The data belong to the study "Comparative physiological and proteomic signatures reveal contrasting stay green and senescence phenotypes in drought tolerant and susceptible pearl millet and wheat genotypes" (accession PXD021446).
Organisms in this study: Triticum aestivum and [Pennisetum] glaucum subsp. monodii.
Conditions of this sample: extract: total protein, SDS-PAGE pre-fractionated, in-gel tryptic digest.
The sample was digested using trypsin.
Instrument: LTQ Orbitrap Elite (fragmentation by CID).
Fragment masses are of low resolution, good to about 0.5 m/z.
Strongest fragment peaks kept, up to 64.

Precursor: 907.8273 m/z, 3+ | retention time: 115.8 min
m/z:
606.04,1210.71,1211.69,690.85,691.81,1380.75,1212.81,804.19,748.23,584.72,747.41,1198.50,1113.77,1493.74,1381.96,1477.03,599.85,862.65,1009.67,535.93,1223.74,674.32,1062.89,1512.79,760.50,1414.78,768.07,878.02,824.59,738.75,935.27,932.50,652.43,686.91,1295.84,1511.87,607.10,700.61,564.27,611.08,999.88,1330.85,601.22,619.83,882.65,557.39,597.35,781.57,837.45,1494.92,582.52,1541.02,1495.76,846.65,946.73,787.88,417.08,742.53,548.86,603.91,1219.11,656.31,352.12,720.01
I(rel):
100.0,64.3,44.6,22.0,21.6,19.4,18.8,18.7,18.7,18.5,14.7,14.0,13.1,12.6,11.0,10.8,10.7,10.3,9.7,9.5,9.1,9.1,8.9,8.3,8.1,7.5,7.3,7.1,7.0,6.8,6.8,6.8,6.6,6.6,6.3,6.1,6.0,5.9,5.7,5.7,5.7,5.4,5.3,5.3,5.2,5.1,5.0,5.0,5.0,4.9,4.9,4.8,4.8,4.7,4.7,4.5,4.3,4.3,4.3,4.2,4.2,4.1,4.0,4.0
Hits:
1. LGGTASLPDLMAALSLPPPK[Carbamyl]EPFLSR [toss-up]
Observed mass: 2720.460 Da
What each peak is:
748.23: y6
1113.77: y9
557.39: y9++
1210.71: y10
606.04: y10++
1198.50: b13
656.31: b14++
1511.87: b16
601.22: y5-H2O
1380.75: b15-H2O
690.85: b15-H2O++
1493.74: b16-H2O
747.41: b16-H2O++
599.85: b13++ or y16+++
1211.69: y10 isotope
1494.92: b16-H2O isotope